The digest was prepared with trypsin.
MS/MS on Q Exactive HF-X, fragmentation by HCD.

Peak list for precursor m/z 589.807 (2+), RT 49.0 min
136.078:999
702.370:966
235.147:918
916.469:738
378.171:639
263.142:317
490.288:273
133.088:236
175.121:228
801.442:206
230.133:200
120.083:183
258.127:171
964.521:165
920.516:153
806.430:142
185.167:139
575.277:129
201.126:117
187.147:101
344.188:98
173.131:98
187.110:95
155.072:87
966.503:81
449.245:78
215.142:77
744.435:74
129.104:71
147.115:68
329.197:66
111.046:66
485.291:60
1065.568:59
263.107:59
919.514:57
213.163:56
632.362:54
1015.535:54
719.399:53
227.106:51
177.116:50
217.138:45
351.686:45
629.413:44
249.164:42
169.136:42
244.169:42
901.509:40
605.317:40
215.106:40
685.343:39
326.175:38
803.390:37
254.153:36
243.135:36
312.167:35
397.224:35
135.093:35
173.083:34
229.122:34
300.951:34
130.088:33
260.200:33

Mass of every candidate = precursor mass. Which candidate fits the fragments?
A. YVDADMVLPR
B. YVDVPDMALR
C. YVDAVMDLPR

Result: B, YVDVPDMALR.

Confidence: firm
Peak labels: 175.121 y1; 490.288 y4; 605.317 y5; 702.370 y6; 351.686 y6²⁺; 801.442 y7; 916.469 y8; 1015.535 y9; 263.142 b2; 378.171 b3; 685.343 y6-NH3; 235.147 a2; 187.110 int(VD-CO); 215.106 int(VD); 136.078 imm(Y)